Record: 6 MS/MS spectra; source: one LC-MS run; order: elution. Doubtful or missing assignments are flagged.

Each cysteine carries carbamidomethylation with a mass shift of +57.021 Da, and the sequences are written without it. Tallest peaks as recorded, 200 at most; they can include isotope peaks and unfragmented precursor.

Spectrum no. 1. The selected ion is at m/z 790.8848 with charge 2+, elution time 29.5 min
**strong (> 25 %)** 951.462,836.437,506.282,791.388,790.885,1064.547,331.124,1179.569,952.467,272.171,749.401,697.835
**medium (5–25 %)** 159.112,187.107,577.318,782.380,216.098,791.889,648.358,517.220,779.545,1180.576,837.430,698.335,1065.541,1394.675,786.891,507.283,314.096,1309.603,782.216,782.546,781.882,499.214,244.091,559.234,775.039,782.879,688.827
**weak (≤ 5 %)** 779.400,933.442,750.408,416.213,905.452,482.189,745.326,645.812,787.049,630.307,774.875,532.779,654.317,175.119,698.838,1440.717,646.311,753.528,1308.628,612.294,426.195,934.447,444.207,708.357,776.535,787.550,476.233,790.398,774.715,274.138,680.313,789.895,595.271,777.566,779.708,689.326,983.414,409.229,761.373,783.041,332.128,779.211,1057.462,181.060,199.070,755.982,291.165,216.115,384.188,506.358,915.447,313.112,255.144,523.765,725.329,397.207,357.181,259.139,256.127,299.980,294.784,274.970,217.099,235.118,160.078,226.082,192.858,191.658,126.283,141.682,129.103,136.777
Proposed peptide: SVSQDLN[Deamidated]STAAPHPR
Certainty: very high, 99%
Chemical formula: C65H105N21O25; Error: -2.5 ppm
Explained peaks:
175.119 → y1
272.171 → y2
409.229 → y3
506.282 → y4
577.318 → y5
648.358 → y6
749.401 → y7
836.437 → y8
951.462 → y9
476.233 → y9++
1064.547 → y10
532.779 → y10++
1179.569 → y11
654.317 → y12++
1394.675 → y13
697.835 → y13++
187.107 → b2
274.138 → b3
517.220 → b5
630.307 → b6
745.326 → b7
1309.603 → b13
255.144 → y2-NH3
933.442 → y9-H2O
523.765 → y10-H2O++
645.812 → y12-NH3++
688.827 → y13-H2O++
256.127 → b3-H2O
384.188 → b4-H2O
499.214 → b5-H2O
612.294 → b6-H2O
159.112 → a2
781.882 → p-H2O++
782.380 → p-NH3++
790.885 → p++
216.098 → SQ internal
235.118 → PH internal
244.091 → QD internal
313.112 → SQD-H2O internal
331.124 → SQD internal
444.207 → SQDL internal
217.099 → SQ internal M+1
332.128 → SQD internal M+1
507.283 → y4 M+1
646.311 → y12-NH3++ M+1
689.326 → y13-H2O++ M+1
698.335 → y13++ M+1
698.838 → y13++ M+2
750.408 → y7 M+1
782.879 → p-NH3++ M+1
791.388 → p++ M+1
791.889 → p++ M+2
934.447 → y9-H2O M+1
952.467 → y9 M+1
1065.541 → y10 M+1
1180.576 → y11 M+1

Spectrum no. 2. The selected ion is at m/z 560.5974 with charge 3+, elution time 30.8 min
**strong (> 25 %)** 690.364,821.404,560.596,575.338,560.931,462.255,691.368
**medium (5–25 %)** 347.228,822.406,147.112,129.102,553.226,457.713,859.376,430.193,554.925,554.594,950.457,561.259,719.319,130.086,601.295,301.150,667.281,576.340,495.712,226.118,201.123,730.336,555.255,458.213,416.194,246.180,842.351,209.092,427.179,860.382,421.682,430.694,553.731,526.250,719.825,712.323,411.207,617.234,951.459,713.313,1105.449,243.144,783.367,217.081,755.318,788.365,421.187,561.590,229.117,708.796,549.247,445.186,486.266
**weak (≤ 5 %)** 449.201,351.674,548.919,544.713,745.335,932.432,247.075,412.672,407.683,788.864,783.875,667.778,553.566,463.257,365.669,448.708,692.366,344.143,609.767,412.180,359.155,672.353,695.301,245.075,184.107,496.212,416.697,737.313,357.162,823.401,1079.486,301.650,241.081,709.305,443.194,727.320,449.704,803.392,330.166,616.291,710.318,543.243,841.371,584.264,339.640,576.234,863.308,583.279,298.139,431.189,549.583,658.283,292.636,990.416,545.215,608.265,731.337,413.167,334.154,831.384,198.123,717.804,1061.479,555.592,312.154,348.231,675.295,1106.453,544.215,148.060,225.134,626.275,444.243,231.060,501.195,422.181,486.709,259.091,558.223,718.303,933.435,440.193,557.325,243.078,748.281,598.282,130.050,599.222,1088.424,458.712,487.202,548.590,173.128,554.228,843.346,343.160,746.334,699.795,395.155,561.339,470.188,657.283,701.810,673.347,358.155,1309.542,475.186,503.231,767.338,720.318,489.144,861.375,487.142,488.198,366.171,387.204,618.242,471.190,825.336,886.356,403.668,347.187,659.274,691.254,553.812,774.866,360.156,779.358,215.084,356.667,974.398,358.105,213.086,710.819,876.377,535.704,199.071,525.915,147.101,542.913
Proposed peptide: NKKDDEEMDIDTVK
Certainty: very high, 99%
Chemical formula: C68H114N18O29S; Error: -1.0 ppm
Explained peaks:
147.112 → y1
246.180 → y2
347.228 → y3
462.255 → y4
575.338 → y5
690.364 → y6
821.404 → y7
411.207 → y7++
1079.486 → y9
1309.542 → y11
719.319 → y12++
783.367 → y13++
243.144 → b2
486.266 → b4
601.295 → b5
301.150 → b5++
730.336 → b6
365.669 → b6++
859.376 → b7
430.193 → b7++
990.416 → b8
495.712 → b8++
1105.449 → b9
553.226 → b9++
609.767 → b10++
667.281 → b11++
717.804 → b12++
767.338 → b13++
129.102 → y1-H2O
130.086 → y1-NH3
444.243 → y4-H2O
557.325 → y5-H2O
672.353 → y6-H2O
803.392 → y7-H2O
932.432 → y8-H2O
1061.479 → y9-H2O
710.318 → y12-H2O++
225.134 → b2-H2O
226.118 → b2-NH3
583.279 → b5-H2O
584.264 → b5-NH3
292.636 → b5-NH3++
712.323 → b6-H2O
713.313 → b6-NH3
356.667 → b6-H2O++
357.162 → b6-NH3++
841.371 → b7-H2O
842.351 → b7-NH3
421.187 → b7-H2O++
421.682 → b7-NH3++
486.709 → b8-H2O++
487.202 → b8-NH3++
1088.424 → b9-NH3
544.215 → b9-H2O++
544.713 → b9-NH3++
708.796 → b12-H2O++
831.384 → a7
554.594 → p-H2O+++
554.925 → p-NH3+++
560.596 → p+++
173.128 → TV-CO internal
199.071 → DT-H2O internal
201.123 → TV internal
217.081 → DT internal
229.117 → DI internal
231.060 → DD internal
241.081 → EE-H2O internal
245.075 → DE internal
247.075 → MD internal
259.091 → EE internal
312.154 → IDT-H2O internal
330.166 → IDT internal
344.143 → DID internal
359.155 → KDD internal
360.156 → MDI internal
475.186 → MDID internal
488.198 → KDDE internal
489.144 → DDEE internal
301.650 → b5++ M+1
348.231 → y3 M+1
366.171 → b6++ M+1
422.181 → b7-NH3++ M+1
430.694 → b7++ M+1
463.257 → y4 M+1
496.212 → b8++ M+1
545.215 → b9-NH3++ M+1
553.731 → b9++ M+1
554.228 → b9++ M+2
555.255 → p-NH3+++ M+1
555.592 → p-NH3+++ M+2
560.931 → p+++ M+1
576.340 → y5 M+1
667.778 → b11++ M+1
691.368 → y6 M+1
692.366 → y6 M+2
710.819 → y12-H2O++ M+1
718.303 → b12++ M+1
719.825 → y12++ M+1
731.337 → b6 M+1
783.875 → y13++ M+1
822.406 → y7 M+1
843.346 → b7-NH3 M+1
860.382 → b7 M+1
933.435 → y8-H2O M+1
1106.453 → b9 M+1

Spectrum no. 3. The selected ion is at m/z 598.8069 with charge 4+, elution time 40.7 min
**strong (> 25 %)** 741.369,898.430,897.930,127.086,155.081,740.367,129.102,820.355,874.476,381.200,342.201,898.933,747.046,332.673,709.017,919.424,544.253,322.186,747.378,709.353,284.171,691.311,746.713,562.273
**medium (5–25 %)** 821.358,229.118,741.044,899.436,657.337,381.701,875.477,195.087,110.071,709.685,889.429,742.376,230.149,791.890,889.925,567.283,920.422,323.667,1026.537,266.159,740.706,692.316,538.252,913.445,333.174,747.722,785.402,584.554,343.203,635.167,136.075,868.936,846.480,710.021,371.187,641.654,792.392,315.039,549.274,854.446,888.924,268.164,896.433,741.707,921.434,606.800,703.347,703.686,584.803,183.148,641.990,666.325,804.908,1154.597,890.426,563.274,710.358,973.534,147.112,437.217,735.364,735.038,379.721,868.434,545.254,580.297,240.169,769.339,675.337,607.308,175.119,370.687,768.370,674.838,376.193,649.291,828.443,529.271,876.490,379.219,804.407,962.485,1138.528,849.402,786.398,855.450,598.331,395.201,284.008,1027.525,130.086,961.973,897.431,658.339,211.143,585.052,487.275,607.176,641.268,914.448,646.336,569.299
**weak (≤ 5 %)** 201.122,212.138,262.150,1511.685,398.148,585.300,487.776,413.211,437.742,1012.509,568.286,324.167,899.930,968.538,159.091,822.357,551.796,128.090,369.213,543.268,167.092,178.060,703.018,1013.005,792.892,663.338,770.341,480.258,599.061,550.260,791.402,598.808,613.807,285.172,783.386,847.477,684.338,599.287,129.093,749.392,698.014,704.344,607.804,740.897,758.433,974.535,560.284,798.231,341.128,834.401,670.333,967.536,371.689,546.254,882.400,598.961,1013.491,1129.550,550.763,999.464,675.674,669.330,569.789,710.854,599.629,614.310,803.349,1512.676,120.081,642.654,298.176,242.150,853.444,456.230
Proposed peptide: GPLTTKPDYAGHQLQQIMEHK
Certainty: very high, 99%
Chemical formula: C105H166N30O32S; Error: -0.8 ppm
Explained peaks:
147.112 → y1
284.171 → y2
413.211 → y3
544.253 → y4
657.337 → y5
785.402 → y6
913.445 → y7
1026.537 → y8
1154.597 → y9
646.336 → y10++
674.838 → y11++
791.890 → y13++
849.402 → y14++
897.930 → y15++
961.973 → y16++
641.654 → y16+++
1012.509 → y17++
675.337 → y17+++
709.017 → y18+++
746.713 → y19+++
560.284 → y19++++
584.554 → y20++++
155.081 → b2
268.164 → b3
369.213 → b4
456.230 → b13+++
804.407 → b15++
868.434 → b16++
129.102 → y1-H2O
130.086 → y1-NH3
266.159 → y2-H2O
395.201 → y3-H2O
768.370 → y6-NH3
896.433 → y7-NH3
666.325 → y11-NH3++
783.386 → y13-NH3++
888.924 → y15-H2O++
127.086 → a2
240.169 → a3
598.808 → p++++
398.148 → MEH internal
641.268 → PDYAGH internal
110.071 → imm. H
136.075 → imm. Y
128.090 → a2 M+1
285.172 → y2 M+1
545.254 → y4 M+1
546.254 → y4 M+2
584.803 → y20++++ M+1
585.052 → y20++++ M+2
585.300 → y20++++ M+3
599.061 → p++++ M+1
641.990 → y16+++ M+1
658.339 → y5 M+1
675.674 → y17+++ M+1
709.353 → y18+++ M+1
709.685 → y18+++ M+2
710.021 → y18+++ M+3
747.046 → y19+++ M+1
747.378 → y19+++ M+2
792.392 → y13++ M+1
792.892 → y13++ M+2
804.908 → b15++ M+1
868.936 → b16++ M+1
889.429 → y15-H2O++ M+1
889.925 → y15-H2O++ M+2
890.426 → y15-H2O++ M+3
897.431 → y7-NH3 M+1
898.430 → y15++ M+1
898.933 → y15++ M+2
899.436 → y15++ M+3
914.448 → y7 M+1
1013.005 → y17++ M+1

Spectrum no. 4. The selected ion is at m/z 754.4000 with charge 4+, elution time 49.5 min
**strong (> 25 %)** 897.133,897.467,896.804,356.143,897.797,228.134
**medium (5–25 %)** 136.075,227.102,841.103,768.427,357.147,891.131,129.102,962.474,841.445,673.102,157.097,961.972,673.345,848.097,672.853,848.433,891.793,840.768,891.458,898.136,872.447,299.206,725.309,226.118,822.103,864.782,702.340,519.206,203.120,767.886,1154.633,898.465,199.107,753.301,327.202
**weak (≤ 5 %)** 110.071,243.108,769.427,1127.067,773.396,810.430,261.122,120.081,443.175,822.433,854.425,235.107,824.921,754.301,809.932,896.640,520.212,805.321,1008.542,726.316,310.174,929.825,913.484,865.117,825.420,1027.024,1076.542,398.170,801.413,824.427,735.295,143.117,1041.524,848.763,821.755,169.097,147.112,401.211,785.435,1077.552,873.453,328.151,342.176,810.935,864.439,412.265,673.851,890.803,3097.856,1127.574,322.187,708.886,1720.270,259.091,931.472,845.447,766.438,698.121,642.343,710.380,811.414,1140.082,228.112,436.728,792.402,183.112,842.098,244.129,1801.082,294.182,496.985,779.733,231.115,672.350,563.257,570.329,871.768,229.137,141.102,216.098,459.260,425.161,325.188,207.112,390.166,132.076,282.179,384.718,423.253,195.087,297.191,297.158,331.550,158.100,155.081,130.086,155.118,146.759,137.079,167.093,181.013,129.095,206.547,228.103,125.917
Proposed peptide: GVAVPAGPLTTKPDYAGHQLQQIMEHKK
Certainty: very high, 99%
Chemical formula: C134H216N38O39S; Error: -3.3 ppm
Explained peaks:
147.112 → y1
412.265 → y3
672.350 → y5
785.435 → y6
913.484 → y7
1154.633 → y9
710.380 → y11++
961.972 → y16++
1076.542 → y18++
1127.067 → y19++
821.755 → y21+++
840.768 → y22+++
864.439 → y23+++
896.804 → y24+++
929.825 → y25+++
157.097 → b2
228.134 → b3
327.202 → b4
130.086 → y1-NH3
129.102 → a2
299.206 → a4
226.118 → PAG internal
325.188 → VPAG internal
110.071 → imm. H
136.075 → imm. Y
137.079 → imm. Y M+1
158.100 → b2 M+1
229.137 → b3 M+1
841.103 → y22+++ M+1
841.445 → y22+++ M+2
897.133 → y24+++ M+1
897.467 → y24+++ M+2
897.797 → y24+++ M+3
962.474 → y16++ M+1
1127.574 → y19++ M+1

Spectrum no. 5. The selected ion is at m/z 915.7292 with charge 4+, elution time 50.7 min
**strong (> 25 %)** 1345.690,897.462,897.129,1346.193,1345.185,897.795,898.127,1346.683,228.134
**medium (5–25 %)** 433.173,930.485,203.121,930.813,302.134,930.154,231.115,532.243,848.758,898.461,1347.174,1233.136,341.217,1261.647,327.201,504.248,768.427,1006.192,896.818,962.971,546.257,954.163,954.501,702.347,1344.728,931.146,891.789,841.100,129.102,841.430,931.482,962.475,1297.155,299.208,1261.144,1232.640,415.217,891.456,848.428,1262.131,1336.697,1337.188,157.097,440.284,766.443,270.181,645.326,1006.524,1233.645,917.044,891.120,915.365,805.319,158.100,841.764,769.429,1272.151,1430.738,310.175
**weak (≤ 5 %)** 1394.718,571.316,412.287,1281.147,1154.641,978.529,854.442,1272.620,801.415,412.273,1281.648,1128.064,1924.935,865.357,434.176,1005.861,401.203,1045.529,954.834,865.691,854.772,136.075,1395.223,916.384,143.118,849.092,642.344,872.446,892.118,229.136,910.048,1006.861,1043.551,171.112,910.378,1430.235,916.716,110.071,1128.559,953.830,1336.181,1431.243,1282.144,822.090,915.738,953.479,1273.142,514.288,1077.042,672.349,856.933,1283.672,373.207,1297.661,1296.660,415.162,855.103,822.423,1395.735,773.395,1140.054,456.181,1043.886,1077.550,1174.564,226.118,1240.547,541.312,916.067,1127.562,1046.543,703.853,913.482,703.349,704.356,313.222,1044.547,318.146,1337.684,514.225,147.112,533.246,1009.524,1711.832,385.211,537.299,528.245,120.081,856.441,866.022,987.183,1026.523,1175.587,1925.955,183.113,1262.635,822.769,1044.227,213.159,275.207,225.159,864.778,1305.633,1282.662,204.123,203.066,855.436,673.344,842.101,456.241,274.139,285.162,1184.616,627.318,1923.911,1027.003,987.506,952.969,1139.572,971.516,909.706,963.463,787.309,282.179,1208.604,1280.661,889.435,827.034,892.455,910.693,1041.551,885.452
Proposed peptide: MVSDVLGVAVPAGPLTTKPDYAGHQ[Deamidated]LQQIMEHKK
Certainty: moderate, 80%
Alternative assignments: MVSDVLGVAVPAGPLTTKPDYAGHQLQ[Deamidated]QIMEHKK - very low, 15%
Explained peaks (first sequence):
147.112 → y1
275.207 → y2
412.273 → y3
541.312 → y4
672.349 → y5
913.482 → y7
1041.551 → y8
1154.641 → y9
1283.672 → y10
642.344 → y10++
1711.832 → y14
856.441 → y14++
1923.911 → y16
962.475 → y16++
1026.523 → y17++
1077.042 → y18++
1127.562 → y19++
1232.640 → y21++
822.090 → y21+++
1261.144 → y22++
841.100 → y22+++
1296.660 → y23++
864.778 → y23+++
1345.185 → y24++
897.129 → y24+++
1394.718 → y25++
930.154 → y25+++
1430.235 → y26++
953.830 → y26+++
1005.861 → y28+++
1043.551 → y29+++
231.115 → b2
318.146 → b3
433.173 → b4
532.243 → b5
645.326 → b6
702.347 → b7
801.415 → b8
872.446 → b9
971.516 → b10
129.102 → y1-H2O
953.479 → y16-H2O++
1175.587 → y20-NH3++
1336.181 → y24-H2O++
1336.697 → y24-NH3++
415.162 → b4-H2O
514.225 → b5-H2O
627.318 → b6-H2O
854.442 → b9-H2O
203.121 → a2
504.248 → a5
143.118 → LG-CO internal
157.097 → GV internal
171.112 → LG internal
203.066 → SD internal
213.159 → VL internal
226.118 → PAG internal
228.134 → GVA internal
270.181 → VLG internal
302.134 → VSD internal
327.201 → TKP internal
341.217 → LGVA internal
401.203 → VSDV internal
415.217 → SDVL internal
537.299 → PAGPLT internal
110.071 → imm. H
136.075 → imm. Y
204.123 → a2 M+1
229.136 → GVA internal M+1
434.176 → b4 M+1
533.246 → b5 M+1
703.349 → b7 M+1
822.423 → y21+++ M+1
841.430 → y22+++ M+1
841.764 → y22+++ M+2
842.101 → y22+++ M+3
897.462 → y24+++ M+1
897.795 → y24+++ M+2
898.127 → y24+++ M+3
930.485 → y25+++ M+1
930.813 → y25+++ M+2
931.146 → y25+++ M+3
954.163 → y26+++ M+1
954.501 → y26+++ M+2
954.834 → y26+++ M+3
962.971 → y16++ M+1
1006.192 → y28+++ M+1
1006.524 → y28+++ M+2
1006.861 → y28+++ M+3
1043.886 → y29+++ M+1
1044.227 → y29+++ M+2
1077.550 → y18++ M+1
1128.064 → y19++ M+1
1128.559 → y19++ M+2
1233.136 → y21++ M+1
1233.645 → y21++ M+2
1261.647 → y22++ M+1
1297.155 → y23++ M+1
1297.661 → y23++ M+2
1337.188 → y24-NH3++ M+1
1337.684 → y24-NH3++ M+2
1345.690 → y24++ M+1
1346.193 → y24++ M+2
1395.223 → y25++ M+1
1395.735 → y25++ M+2
1430.738 → y26++ M+1
1431.243 → y26++ M+2

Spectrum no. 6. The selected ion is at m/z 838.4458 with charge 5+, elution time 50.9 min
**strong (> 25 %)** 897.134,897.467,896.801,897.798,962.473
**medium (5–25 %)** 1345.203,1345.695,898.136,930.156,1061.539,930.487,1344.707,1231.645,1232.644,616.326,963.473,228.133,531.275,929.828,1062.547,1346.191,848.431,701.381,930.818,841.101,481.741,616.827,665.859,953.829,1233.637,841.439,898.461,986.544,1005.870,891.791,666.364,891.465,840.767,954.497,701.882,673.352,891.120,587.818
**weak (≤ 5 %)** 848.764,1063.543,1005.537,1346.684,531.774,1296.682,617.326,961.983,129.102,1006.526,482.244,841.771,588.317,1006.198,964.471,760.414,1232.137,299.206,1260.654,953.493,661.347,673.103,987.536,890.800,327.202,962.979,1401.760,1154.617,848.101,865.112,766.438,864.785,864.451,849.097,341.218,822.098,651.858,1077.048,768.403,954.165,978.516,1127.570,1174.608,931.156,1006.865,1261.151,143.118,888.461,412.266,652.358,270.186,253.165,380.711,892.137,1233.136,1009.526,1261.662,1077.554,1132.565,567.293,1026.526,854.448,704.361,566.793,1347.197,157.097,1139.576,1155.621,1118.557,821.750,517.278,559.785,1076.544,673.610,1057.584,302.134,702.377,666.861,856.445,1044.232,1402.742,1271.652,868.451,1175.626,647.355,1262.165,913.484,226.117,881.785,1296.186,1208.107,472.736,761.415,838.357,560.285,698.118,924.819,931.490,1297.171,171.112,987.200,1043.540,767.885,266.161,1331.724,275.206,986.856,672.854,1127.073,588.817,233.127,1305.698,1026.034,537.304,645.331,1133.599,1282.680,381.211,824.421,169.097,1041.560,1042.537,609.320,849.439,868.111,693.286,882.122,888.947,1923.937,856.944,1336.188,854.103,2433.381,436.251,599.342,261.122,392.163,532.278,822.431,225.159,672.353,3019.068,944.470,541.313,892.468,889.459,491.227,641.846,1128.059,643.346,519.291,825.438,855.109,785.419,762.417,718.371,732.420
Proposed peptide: LRPYMVSDVLGVAVPAGPLTTKPDYAGHQLQQIMEHKK
Certainty: very high, 99%
Chemical formula: C188H303N51O53S2; Error: -2.3 ppm
Explained peaks:
275.206 → y2
412.266 → y3
541.313 → y4
672.353 → y5
785.419 → y6
913.484 → y7
1041.560 → y8
1154.617 → y9
1282.680 → y10
641.846 → y10++
961.983 → y16++
1026.034 → y17++
1076.544 → y18++
1127.073 → y19++
821.750 → y21+++
1260.654 → y22++
840.767 → y22+++
1296.186 → y23++
864.451 → y23+++
1344.707 → y24++
896.801 → y24+++
929.828 → y25+++
953.493 → y26+++
986.544 → y27+++
1005.537 → y28+++
270.186 → b2
661.347 → b5
760.414 → b6
380.711 → b6++
962.473 → b8
481.741 → b8++
1061.539 → b9
531.275 → b9++
1174.608 → b10
587.818 → b10++
1231.645 → b11
616.326 → b11++
665.859 → b12++
1401.760 → b13
701.381 → b13++
129.102 → y1-H2O
768.403 → y6-NH3
1402.742 → y11-NH3
1118.557 → y19-NH3++
1336.188 → y24-NH3++
253.165 → b2-NH3
643.346 → b5-H2O
944.470 → b8-H2O
472.736 → b8-H2O++
1043.540 → b9-H2O
854.448 → b17-H2O++
732.420 → a6
143.118 → LG-CO internal
157.097 → GV internal
169.097 → PA internal
171.112 → LG internal
226.117 → PAG internal
228.133 → GVA internal
233.127 → PY-CO internal
261.122 → PY internal
266.161 → HK internal
302.134 → VSD internal
327.202 → TKP internal
341.218 → LGVA internal
392.163 → PYM internal
436.251 → PAGPL internal
537.304 → PAGPLT internal
693.286 → PYMVSD internal
381.211 → b6++ M+1
482.244 → b8++ M+1
531.774 → b9++ M+1
532.278 → b9++ M+2
588.317 → b10++ M+1
588.817 → b10++ M+2
616.827 → b11++ M+1
617.326 → b11++ M+2
666.364 → b12++ M+1
666.861 → b12++ M+2
701.882 → b13++ M+1
702.377 → b13++ M+2
761.415 → b6 M+1
762.417 → b6 M+2
841.101 → y22+++ M+1
841.439 → y22+++ M+2
841.771 → y22+++ M+3
864.785 → y23+++ M+1
865.112 → y23+++ M+2
897.134 → y24+++ M+1
897.467 → y24+++ M+2
897.798 → y24+++ M+3
930.156 → y25+++ M+1
930.487 → y25+++ M+2
930.818 → y25+++ M+3
953.829 → y26+++ M+1
954.165 → y26+++ M+2
954.497 → y26+++ M+3
963.473 → b8 M+1
964.471 → b8 M+2
1005.870 → y28+++ M+1
1006.198 → y28+++ M+2
1006.526 → y28+++ M+3
1062.547 → b9 M+1
1063.543 → b9 M+2
1077.048 → y18++ M+1
1077.554 → y18++ M+2
1127.570 → y19++ M+1
1155.621 → y9 M+1
1232.644 → b11 M+1
1233.637 → b11 M+2
1261.151 → y22++ M+1
1261.662 → y22++ M+2
1262.165 → y22++ M+3
1345.203 → y24++ M+1
1345.695 → y24++ M+2
1346.191 → y24++ M+3

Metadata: Sample source (organism): Homo sapiens. Tandem mass spectra were obtained by HCD.